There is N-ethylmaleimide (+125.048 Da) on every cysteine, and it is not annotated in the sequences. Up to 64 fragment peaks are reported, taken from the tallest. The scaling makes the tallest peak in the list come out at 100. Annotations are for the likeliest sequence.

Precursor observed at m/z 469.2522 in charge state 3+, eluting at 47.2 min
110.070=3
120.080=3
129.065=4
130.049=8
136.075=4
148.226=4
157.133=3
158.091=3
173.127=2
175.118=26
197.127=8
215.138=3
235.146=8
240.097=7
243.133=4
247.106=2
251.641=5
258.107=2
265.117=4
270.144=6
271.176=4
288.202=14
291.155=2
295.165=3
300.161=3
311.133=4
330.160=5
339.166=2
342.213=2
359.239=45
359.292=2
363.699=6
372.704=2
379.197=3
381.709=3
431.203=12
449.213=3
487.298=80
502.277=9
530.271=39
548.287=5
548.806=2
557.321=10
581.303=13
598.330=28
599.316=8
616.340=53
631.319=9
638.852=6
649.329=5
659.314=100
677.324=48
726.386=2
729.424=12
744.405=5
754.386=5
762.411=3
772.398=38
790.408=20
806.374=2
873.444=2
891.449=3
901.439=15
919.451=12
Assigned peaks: y1 = 175.118 | y2 = 288.202 | y3 = 359.239 | y4 = 487.298 | y5 = 616.340 | y6 = 729.424 | y9(2+) = 557.321 | y10(2+) = 638.852 | b3 = 449.213 | b4 = 548.287 | b5 = 677.324 | b5(2+) = 339.166 | b6 = 790.408 | b7 = 919.451 | y1-NH3 = 158.091 | y2-NH3 = 271.176 | y3-NH3 = 342.213 | y5-H2O = 598.330 | y5-NH3 = 599.316 | y5-NH3(2+) = 300.161 | y9-NH3(2+) = 548.806 | b3-H2O = 431.203 | b4-H2O = 530.271 | b5-H2O = 659.314 | b5-H2O(2+) = 330.160 | b6-H2O = 772.398 | b7-H2O = 901.439 | a2 = 265.117 | a5 = 649.329 | a6 = 762.411 | a7 = 891.449 | int. EI-CO = 215.138 | int. EQ-H2O = 240.097 | int. EI = 243.133 | int. EQ = 258.107 | immonium Y = 136.075
Possible sequences:
1) EYRVEIEQAIR | confident, 99%
PTMs: none | Chemical formula: C61H100N18O20 | Theoretical neutral mass: 1404.7361 Da | Mass error: -1.0 ppm | Explained intensity: 83% | Cleavages seen: 10 of 10 | Precursor neutral mass: 1404.735 Da | Order not fixed by the main ion series: none

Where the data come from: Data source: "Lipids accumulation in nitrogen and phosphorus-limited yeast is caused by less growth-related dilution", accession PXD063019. Organisms in this study: Yarrowia lipolytica and Rhodotorula toruloides. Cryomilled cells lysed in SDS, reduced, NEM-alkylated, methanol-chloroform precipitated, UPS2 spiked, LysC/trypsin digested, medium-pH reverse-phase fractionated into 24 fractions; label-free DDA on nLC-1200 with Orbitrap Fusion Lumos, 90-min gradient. Sample conditions: strain: IFO0880; material: cells; method: label-free data-dependent acquisition, Orbitrap Fusion Lumos. Proteolysis: trypsin. Fragmented using HCD.